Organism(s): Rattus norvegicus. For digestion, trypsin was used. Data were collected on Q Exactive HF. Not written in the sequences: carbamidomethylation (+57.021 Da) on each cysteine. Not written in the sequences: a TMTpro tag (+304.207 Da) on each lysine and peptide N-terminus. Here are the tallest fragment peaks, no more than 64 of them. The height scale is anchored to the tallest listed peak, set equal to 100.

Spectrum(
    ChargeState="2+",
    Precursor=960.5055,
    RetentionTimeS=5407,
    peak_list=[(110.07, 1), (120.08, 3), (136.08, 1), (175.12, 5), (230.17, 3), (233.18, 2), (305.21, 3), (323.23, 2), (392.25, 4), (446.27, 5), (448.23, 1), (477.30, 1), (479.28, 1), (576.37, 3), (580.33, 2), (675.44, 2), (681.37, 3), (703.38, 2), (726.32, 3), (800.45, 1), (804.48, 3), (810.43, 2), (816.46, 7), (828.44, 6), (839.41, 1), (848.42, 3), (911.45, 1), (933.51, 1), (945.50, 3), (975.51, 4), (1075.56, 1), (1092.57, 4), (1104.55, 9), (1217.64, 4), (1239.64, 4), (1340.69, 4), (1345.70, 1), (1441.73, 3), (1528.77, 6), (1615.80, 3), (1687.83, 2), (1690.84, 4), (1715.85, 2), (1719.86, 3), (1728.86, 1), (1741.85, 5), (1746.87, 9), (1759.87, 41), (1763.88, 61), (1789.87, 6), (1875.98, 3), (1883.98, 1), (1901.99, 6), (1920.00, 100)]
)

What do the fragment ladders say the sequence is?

Precursor (2+) at m/z 960.5055: neutral mass 1918.996 Da.

Here is the y series, read from the C-terminus and starting from water plus a proton (19.018):
y1 175.12: +156.10 = R
y? 446.27: +271.15 = a gap that this step does not resolve
y? 703.38: +257.11 = a gap that fits A + W, or E + Q (order open)
y? 816.46: +113.08 = L/I
y? 945.50: +129.04 = E
y? 1092.57: +147.07 = F
y? 1239.64: +147.07 = F
y? 1340.69: +101.05 = T
y? 1441.73: +101.04 = T
y? 1528.77: +87.04 = S
The last y ion falls 391.23 short of MH+, which corresponds to S with the terminal +304.21

b series, reading in from the N-terminus, initial value a proton (1.007):
b1 392.25: +391.24 = S with the terminal +304.21
b2 479.28: +87.03 = S
b3 580.33: +101.05 = T
b4 681.37: +101.04 = T
b5 828.44: +147.07 = F
b6 975.51: +147.07 = F
b7 1104.55: +129.04 = E
b8 1217.64: +113.09 = L/I
b9 1345.70: +128.06 = Q

Joining the ladders at b 1345.70 and y 446.27: 129.04 = E

Combined: SSTTFFELQE[271.15 Da]R. These steps give only the mass of each gap. Each L may be isoleucine.

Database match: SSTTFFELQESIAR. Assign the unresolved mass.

SIA weighs 271.153, for the gap of 271.15.
Total: 1918.996 Da calculated, 1918.996 Da from the precursor.

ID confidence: 0.99
Interpreted peaks:
- y1 +R, 175.12
- y4 +SIA, 446.27
- y6 +QE, 703.38
- y7 +L, 816.46
- y8 +E, 945.50
- y9 +F, 1092.57
- y10 +F, 1239.64
- y11 +T, 1340.69
- y12 +T, 1441.73
- y13 +S, 1528.77
- b1 +S, 392.25
- b2 +S, 479.28
- b3 +T, 580.33
- b4 +T, 681.37
- b5 +F, 828.44
- b6 +F, 975.51
- b7 +E, 1104.55
- b8 +L, 1217.64
- b9 +Q, 1345.70
- b5-H2O, 810.43
- b13-NH3, 1728.86
- a5, 800.45
- parent, 1920.00
- Imm-F, 120.08
- tag ion, 305.21